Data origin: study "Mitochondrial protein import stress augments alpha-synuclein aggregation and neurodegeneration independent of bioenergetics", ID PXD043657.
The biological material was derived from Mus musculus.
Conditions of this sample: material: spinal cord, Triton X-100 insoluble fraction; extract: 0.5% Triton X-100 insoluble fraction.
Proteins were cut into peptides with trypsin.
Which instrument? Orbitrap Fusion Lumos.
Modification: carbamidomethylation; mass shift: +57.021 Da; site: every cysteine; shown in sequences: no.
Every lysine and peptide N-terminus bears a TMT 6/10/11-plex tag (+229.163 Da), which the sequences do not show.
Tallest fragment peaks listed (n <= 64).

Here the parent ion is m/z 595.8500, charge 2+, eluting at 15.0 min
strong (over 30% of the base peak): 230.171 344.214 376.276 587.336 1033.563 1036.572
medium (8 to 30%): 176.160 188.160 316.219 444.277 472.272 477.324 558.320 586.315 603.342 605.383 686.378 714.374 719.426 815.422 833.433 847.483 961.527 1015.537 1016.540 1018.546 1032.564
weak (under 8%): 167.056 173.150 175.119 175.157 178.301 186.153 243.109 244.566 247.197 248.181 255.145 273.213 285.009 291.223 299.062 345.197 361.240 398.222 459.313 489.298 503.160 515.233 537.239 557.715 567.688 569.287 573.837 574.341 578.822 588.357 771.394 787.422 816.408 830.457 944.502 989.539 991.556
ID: GGQNQTK [almost certain, 98%]
Modified residues: only the fixed ones
Elemental formula: C44[13C]8H89N13[15N]2O16
Calculated mass: 1189.6821 Da
Share of listed intensity explained: 53%
Backbone bonds with an ion: 5 of 6
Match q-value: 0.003
Protein match: Ribosome-binding protein 1 (Rrbp1, Q99PL5)
Observed mass: 1189.685 Da
Annotation:
376.276 → y1
477.324 → y2
605.383 → y3
719.426 → y4
847.483 → y5
344.214 → b2
472.272 → b3
586.315 → b4
714.374 → b5
815.422 → b6
459.313 → y2-H2O
588.357 → y3-NH3
830.457 → y5-NH3
569.287 → b4-NH3
316.219 → a2
444.277 → a3
558.320 → a4
686.378 → a5
787.422 → a6
587.336 → p-NH3²⁺
230.171 → cleaved tag